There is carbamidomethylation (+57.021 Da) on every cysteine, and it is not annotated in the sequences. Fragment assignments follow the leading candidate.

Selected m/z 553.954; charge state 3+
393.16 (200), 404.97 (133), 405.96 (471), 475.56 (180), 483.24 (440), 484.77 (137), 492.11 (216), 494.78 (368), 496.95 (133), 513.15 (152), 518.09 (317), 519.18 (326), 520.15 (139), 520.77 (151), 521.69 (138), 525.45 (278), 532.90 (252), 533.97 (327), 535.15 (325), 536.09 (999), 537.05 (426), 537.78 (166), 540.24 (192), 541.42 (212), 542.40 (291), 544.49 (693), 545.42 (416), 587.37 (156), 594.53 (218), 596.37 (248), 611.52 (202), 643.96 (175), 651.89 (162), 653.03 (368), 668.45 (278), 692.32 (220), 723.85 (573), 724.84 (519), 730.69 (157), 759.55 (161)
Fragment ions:
393.16,y3 +AM[Oxidation]R
492.11,y4 +V
692.32,y6 +AE
525.45,y10(2+)
596.37,y12(2+) +AA
653.03,y13(2+) +L
759.55,y15(2+) +NV
540.24,b6
611.52,b7 +A
484.77,b11(2+)
Peptide call: AANVLAAANTAAEVAM[Oxidation]R
Confidence: 99%
Also possible: none
Formula: C68H118N22O24S; Monoisotopic mass: 1658.8410 Da; Bond coverage: 8 of 16; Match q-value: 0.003; Stretches of unproven order: N3-V4, A8-A11, A12-E13, A15-R17

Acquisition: The peptides come from proteins digested with trypsin. Fragmentation was carried out by CID. Low-resolution MS/MS; allow 0.5 m/z on fragment masses.